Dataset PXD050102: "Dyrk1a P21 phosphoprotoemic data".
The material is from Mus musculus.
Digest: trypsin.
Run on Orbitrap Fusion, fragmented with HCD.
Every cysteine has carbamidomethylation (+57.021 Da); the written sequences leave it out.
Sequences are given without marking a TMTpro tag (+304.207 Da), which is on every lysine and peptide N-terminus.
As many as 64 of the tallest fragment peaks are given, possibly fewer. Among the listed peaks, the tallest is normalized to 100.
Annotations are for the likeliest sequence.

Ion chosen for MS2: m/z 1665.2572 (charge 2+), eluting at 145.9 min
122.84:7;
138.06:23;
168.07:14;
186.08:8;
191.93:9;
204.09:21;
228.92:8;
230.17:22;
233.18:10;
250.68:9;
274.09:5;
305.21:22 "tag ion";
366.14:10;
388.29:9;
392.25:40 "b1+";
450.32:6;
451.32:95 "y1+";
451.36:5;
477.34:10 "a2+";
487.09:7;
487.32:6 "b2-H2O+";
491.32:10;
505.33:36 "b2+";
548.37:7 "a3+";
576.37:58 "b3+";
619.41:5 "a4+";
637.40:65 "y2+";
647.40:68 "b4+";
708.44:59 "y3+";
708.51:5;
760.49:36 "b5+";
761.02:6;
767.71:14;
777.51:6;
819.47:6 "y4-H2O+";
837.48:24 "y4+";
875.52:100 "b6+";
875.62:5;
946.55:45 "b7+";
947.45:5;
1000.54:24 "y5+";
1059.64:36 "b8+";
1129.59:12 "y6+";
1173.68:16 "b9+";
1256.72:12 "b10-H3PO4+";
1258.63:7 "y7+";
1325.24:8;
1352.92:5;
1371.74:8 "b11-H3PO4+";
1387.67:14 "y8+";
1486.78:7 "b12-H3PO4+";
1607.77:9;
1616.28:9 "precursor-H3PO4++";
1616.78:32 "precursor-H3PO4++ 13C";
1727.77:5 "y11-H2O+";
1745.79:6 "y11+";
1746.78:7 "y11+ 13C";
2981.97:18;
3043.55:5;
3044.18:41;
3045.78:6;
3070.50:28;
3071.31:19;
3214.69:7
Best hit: SLAALDALNT[Phospho]DDENDEEEYEAWK (99%)
PTMs: phosphorylation on T10; Elemental formula: C128[13C]14H216N29[15N]4O56P; Calculated mass: 3328.5157 Da; Mass error: -4.8 ppm; Cleavages seen: 18 of 22; Organism: Mus musculus; Observed mass: 3328.500 Da; Residues whose order the peaks leave open: T10-D12, E13-D15